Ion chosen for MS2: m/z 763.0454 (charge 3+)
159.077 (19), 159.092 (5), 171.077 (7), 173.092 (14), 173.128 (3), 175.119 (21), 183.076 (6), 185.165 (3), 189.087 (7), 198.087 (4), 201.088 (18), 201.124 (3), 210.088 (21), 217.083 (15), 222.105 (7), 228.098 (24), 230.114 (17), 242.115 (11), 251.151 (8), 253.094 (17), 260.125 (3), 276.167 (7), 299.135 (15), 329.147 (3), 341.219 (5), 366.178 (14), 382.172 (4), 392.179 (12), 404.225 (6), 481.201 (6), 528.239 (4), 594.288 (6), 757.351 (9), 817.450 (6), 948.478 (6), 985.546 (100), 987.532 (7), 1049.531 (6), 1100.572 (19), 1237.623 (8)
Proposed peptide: ASSATQYIDLHDPATNNLVTR
Estimated confidence: 0.90
PTMs: none; Molecular formula: C97H155N29O35; Precursor error: -4.2 ppm; Explained intensity: 71%; Backbone bonds with an ion: 7 of 20; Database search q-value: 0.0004; Taxon: Sordaria macrospora; Cleavage: one end was not made by the enzyme; Residues the ladder does not order: A1-S2, S3-L10, P13-A14, T15-V19
Annotation: 159.077 = b2, 173.092 = AT internal, 173.128 = VT-CO internal, 175.119 = y1, 201.124 = VT internal, 228.098 = b3-H2O, 230.114 = TQ internal, 242.115 = SAT-H2O internal, 251.151 = LH internal, 253.094 = HD internal, 260.125 = SAT internal, 276.167 = y2, 299.135 = b4-H2O, 366.178 = DLH internal, 392.179 = YID internal, 481.201 = DLHD internal, 528.239 = b6-H2O, 594.288 = b11^2, 817.450 = y7, 985.546 = y9, 1100.572 = y10, 1237.623 = y11

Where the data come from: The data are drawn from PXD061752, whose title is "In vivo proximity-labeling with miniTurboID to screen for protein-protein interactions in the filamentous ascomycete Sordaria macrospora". The sample analysed here came from Sordaria macrospora. The protease here was trypsin. Run on Q Exactive HF. Note that fragments of known charge are reported as if singly charged.